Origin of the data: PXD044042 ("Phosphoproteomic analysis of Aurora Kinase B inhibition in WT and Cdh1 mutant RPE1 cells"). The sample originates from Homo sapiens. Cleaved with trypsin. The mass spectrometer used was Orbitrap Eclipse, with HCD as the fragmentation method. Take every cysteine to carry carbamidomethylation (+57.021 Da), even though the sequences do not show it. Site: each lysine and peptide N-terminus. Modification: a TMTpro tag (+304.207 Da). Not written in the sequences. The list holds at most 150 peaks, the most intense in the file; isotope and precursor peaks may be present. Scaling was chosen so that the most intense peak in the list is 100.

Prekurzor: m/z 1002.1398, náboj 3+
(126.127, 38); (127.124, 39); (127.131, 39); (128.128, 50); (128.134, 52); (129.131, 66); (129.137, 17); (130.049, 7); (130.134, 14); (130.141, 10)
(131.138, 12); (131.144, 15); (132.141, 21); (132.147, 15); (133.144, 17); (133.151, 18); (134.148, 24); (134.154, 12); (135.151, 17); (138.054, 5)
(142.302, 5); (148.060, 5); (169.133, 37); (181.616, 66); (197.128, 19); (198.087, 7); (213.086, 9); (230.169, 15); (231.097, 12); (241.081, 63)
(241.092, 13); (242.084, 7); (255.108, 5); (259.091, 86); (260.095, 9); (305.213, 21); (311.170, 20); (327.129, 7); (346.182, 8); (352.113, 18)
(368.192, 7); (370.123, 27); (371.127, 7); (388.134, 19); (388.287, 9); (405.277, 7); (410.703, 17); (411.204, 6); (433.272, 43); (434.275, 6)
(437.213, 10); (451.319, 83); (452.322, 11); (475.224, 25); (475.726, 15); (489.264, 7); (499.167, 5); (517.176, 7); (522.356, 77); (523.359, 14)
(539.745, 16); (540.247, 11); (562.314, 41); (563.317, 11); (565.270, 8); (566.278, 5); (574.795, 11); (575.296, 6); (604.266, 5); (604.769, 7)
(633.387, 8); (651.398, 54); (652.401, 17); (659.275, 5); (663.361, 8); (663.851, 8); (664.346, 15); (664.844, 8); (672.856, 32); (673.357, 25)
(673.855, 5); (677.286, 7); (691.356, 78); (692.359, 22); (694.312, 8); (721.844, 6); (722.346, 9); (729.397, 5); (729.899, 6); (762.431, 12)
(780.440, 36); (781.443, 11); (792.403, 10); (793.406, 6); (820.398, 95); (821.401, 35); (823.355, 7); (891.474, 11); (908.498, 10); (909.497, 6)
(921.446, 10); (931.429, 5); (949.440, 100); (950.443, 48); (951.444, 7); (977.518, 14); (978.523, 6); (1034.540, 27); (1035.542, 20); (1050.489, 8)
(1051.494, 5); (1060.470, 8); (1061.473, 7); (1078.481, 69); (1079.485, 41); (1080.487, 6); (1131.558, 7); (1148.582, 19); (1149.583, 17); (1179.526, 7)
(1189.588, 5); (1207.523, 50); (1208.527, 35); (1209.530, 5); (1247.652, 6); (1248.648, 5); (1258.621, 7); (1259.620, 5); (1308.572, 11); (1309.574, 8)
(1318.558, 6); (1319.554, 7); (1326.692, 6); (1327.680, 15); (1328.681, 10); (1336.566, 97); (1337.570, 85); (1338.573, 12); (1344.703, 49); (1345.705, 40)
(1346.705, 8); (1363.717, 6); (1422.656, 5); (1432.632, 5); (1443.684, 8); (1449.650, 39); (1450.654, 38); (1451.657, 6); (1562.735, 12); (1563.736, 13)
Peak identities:
y1 +K	451.32
y2 +A	522.36
y3 +E	651.40
y4 +E	780.44
y5 +Q	908.50
y10^2+	721.84
b1 +Q	433.27
b2 +E	562.31
b3 +E	691.36
b4 +E	820.40
b5 +E	949.44
b6 +E	1078.48
b7 +E	1207.52
b8 +E	1336.57
b9 +L	1449.65
b10 +L	1562.74
y3-H2O	633.39
y4-H2O	762.43
y5-NH3	891.47
y6-H3PO4	977.52
y6-H3PO4^2+	489.26
y7-H3PO4	1034.54
y8-H3PO4	1148.58
y8-H3PO4^2+	574.80
y9-H3PO4	1247.65
y10-H3PO4	1344.70
y10-H3PO4^2+	672.86
y11-H3PO4^2+	729.40
b5-H2O	931.43
b6-H2O	1060.47
b8-H2O	1318.56
b9-NH3	1432.63
a1	405.28
a3	663.36
a4	792.40
a5	921.45
a6	1050.49
a7	1179.53
a8	1308.57
internal PV-CO	169.13
internal PV	197.13
internal EE-CO	231.10
internal EE-H2O	241.08
internal EE	259.09
internal PVN	311.17
internal PVNG	368.19
internal EEE-H2O	370.12
internal EEE	388.13
internal EEEE	517.18
whole tag	305.21
reporter	126.13
reporter	127.12
reporter	127.13
reporter	128.13
reporter	128.13
reporter	129.13
reporter	129.14
reporter	130.13
reporter	130.14
reporter	131.14
reporter	131.14
reporter	132.14
reporter	132.15
reporter	133.14
reporter	133.15
reporter	134.15
reporter	134.15
reporter	135.15
internal EE-H2O iso1	242.08
internal EE iso1	260.10
internal EEE-H2O iso1	371.13
b1 iso1	434.28
y1 iso1	452.32
y2 iso1	523.36
b2 iso1	563.32
y8-H3PO4^2+ iso1	575.30
y3 iso1	652.40
y10-H3PO4^2+ iso1	673.36
y10-H3PO4^2+ iso2	673.86
b3 iso1	692.36
y10^2+ iso1	722.35
y11-H3PO4^2+ iso1	729.90
y4 iso1	781.44
a4 iso1	793.41
b4 iso1	821.40
y5 iso1	909.50
b5 iso1	950.44
b5 iso2	951.44
y6-H3PO4 iso1	978.52
y7-H3PO4 iso1	1035.54
a6 iso1	1051.49
b6-H2O iso1	1061.47
b6 iso1	1079.49
b6 iso2	1080.49
y8-H3PO4 iso1	1149.58
b7 iso1	1208.53
b7 iso2	1209.53
y9-H3PO4 iso1	1248.65
a8 iso1	1309.57
b8-H2O iso1	1319.55
b8 iso1	1337.57
b8 iso2	1338.57
y10-H3PO4 iso1	1345.71
y10-H3PO4 iso2	1346.71
b9 iso1	1450.65
b9 iso2	1451.66
b10 iso1	1563.74
Shortlist: {"QEEEEEEELLPVNGS(ph)QEEAK": "99%"}
Calculated mass: 3003.4095 Da
Share of listed intensity explained: 86%
Bond coverage: 15 of 19
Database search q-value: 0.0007
Neutral mass: 3003.398 Da